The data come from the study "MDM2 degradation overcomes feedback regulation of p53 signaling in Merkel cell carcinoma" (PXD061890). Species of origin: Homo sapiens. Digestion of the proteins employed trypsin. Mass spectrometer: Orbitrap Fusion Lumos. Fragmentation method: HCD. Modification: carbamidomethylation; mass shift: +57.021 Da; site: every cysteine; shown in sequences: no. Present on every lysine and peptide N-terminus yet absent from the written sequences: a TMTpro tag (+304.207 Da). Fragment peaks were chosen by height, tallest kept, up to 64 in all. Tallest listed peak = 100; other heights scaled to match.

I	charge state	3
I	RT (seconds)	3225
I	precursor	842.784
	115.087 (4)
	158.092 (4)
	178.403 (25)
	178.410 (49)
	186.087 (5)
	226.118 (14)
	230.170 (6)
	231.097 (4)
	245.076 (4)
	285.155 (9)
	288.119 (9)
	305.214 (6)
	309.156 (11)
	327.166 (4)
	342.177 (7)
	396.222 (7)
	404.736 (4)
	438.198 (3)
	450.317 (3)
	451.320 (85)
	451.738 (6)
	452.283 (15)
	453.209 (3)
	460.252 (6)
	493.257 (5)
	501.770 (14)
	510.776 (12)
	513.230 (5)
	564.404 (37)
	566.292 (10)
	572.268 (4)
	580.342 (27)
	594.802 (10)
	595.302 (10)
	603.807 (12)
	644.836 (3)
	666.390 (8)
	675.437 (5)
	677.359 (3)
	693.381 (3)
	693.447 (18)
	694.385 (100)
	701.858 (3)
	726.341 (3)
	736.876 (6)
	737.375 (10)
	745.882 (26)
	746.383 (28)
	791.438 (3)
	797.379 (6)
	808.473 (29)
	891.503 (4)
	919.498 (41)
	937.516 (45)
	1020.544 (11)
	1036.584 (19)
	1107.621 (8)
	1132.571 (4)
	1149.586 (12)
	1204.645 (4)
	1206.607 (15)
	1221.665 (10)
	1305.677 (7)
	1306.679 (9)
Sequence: FQNPQTEGVNAVEDEIK [firm, 99%]
Modifications: only the fixed ones
Elemental formula: C98[13C]14H178N24[15N]4O37
Intensity explained: 68%
Bonds covered: 16 of 16
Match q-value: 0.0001
Source protein: AP2-associated protein kinase 1 (AAK1, Q2M2I8)
Protein positions: 202-218
Protein's organism: Homo sapiens
Neutral mass: 2525.330 Da
Order not shown by the fragments: none
Annotated peaks: internal NA-CO = 158.092 | internal NA = 186.087 | internal PQ = 226.118 | internal TE = 231.097 | internal ED = 245.076 | internal VNA = 285.155 | internal TEG = 288.119 | tag ion = 305.214 | internal PQT-H2O = 309.156 | internal PQT = 327.166 | internal GVNA = 342.177 | y1+ = 451.320 | b1+ = 452.283 | y5-H2O++ = 460.252 | internal PQTEG = 513.230 | y2+ = 564.404 | b2+ = 580.342 | a3+ = 666.390 | y3-H2O+ = 675.437 | b3-NH3+ = 677.359 | y3+ = 693.447 | b3+ = 694.385 | b4+ = 791.438 | y4+ = 808.473 | a5+ = 891.503 | b5+ = 919.498 | y5+ = 937.516 | b6+ = 1020.544 | y6+ = 1036.584 | y7+ = 1107.621 | b7+ = 1149.586 | y8-NH3+ = 1204.645 | b8+ = 1206.607 | y8+ = 1221.665 | b9+ = 1305.677 | b9+ isotope = 1306.679